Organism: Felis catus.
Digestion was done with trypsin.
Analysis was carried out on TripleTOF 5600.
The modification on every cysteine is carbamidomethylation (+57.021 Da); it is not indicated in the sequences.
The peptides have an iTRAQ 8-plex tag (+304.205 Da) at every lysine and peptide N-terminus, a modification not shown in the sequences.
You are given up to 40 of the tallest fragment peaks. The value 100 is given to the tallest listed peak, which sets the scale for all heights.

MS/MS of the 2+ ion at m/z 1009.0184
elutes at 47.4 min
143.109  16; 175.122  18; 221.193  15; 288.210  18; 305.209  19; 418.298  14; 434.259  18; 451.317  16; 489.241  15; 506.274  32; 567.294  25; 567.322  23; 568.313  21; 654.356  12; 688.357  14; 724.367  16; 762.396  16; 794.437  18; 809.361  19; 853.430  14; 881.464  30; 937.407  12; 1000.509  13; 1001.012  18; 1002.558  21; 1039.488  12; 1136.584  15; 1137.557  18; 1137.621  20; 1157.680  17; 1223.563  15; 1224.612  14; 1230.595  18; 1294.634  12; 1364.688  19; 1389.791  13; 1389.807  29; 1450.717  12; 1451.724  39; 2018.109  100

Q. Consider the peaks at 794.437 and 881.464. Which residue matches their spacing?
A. The residue matching the gap of 87.027 is serine (S), residue mass 87.032.

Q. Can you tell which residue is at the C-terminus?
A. R, arginine.

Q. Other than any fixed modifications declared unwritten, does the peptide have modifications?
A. No, none.

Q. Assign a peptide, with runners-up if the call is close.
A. FDLNSPWEAFPAYR [very strong, 99%]

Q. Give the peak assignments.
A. y4 at 506.274, b5 at 881.464, b9 at 1364.688, b4 at 794.437, y1 at 175.122, precursor-NH3++ M+1 at 1001.012, y6 at 724.367, y4-NH3 at 489.241, y10 at 1223.563, y7 at 853.430, precursor-NH3++ at 1000.509, y8 at 1039.488, y12 at 1450.717

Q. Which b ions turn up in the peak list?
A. b4, b5 and b9.

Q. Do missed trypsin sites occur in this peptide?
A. None were missed.

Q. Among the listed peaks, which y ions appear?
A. y1, y4, y6, y7, y8, y10 and y12.

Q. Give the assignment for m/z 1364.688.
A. mz=1364.688; ion=b9; description=the first 9 residues (FDLNSPWEA), charge 1+